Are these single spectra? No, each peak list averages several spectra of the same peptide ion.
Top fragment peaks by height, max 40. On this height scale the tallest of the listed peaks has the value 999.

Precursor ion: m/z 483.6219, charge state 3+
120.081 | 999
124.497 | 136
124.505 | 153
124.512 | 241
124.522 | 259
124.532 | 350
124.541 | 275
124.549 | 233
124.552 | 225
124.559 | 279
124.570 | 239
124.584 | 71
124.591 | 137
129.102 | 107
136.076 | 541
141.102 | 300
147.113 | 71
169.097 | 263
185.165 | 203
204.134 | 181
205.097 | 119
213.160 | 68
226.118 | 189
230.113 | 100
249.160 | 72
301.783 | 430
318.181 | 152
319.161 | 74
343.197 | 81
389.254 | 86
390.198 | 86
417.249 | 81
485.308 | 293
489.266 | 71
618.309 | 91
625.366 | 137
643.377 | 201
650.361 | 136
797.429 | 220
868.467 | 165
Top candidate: IVGFLYLGTPQLK (90%)
Mods: none; Molecular formula: C71H113N15O17; Calculated monoisotopic mass: 1447.8439 Da; Explained intensity: 36%; Cleavages seen: 5 of 12; Source protein: Putative NAD(P)H nitroreductase YdjA (ydjA, P0ACY1); Residues the ladder does not order: I1-V2, G3-F4, L5-L7, G8-T9, P10-L12
Marked peaks:
120.08 → F immonium
136.08 → Y immonium
485.31 → y4
185.17 → a2
643.38 → y6
318.18 → int GFL
625.37 → y6-H2O
129.10 → y1-H2O
389.25 → a4
417.25 → b4
147.11 → y1
213.16 → b2

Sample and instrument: Sample source (organism): Escherichia coli. Fragmented using HCD.